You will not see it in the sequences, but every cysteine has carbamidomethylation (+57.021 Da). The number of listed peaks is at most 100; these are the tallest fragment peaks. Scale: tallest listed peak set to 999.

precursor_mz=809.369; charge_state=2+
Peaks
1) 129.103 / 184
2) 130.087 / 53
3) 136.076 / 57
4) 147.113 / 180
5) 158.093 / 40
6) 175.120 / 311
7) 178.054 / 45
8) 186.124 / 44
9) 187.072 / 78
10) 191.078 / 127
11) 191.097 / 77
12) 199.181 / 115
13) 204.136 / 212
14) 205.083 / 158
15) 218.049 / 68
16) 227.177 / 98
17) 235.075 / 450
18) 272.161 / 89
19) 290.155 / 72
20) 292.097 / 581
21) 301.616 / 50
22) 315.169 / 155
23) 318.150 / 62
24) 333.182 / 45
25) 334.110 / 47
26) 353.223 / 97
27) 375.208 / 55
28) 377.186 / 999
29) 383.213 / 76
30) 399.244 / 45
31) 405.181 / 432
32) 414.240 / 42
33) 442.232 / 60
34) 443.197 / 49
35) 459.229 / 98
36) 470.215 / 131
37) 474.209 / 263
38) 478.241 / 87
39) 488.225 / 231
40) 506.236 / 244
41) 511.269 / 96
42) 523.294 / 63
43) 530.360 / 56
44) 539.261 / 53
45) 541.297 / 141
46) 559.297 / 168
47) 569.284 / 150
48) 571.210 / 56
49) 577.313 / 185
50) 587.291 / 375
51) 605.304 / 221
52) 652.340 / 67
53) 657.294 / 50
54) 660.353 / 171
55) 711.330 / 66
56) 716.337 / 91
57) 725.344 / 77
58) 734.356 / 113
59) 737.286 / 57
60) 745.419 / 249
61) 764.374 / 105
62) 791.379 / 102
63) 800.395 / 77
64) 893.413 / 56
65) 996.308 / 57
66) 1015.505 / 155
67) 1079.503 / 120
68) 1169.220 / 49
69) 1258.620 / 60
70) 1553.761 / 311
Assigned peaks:
147.113,y1 +K
204.136,y2 +G
333.182,y3 +E
764.374,y7
893.413,y8 +E
1079.503,y9 +W
539.261,b5
725.344,b6 +W
129.103,y1-H2O
130.087,y1-NH3
186.124,y2-H2O
315.169,y3-H2O
511.269,a5
Top hit: TAQTHWEGNLM(ox)EGK
Chance of being right: 90%
Alternatives: -
PTMs: oxidation on M11 | Elemental formula: C68H104N20O24S | Theoretical neutral mass: 1616.7253 Da | From protein: Peroxiredoxin OsmC (osmC, A0ABY3Z6D7) | Protein's organism: Streptomyces rimosus | Precursor neutral mass: 1616.723 Da | Order not fixed by the main ion series: T1-H5, G8-M11

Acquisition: The sample was sourced from Streptomyces rimosus subsp. rimosus. Sample conditions: material: cells. Protein digestion was performed with trypsin. The instrument was Q Exactive HF. Charge deconvolution was applied to those fragments whose charge was readable.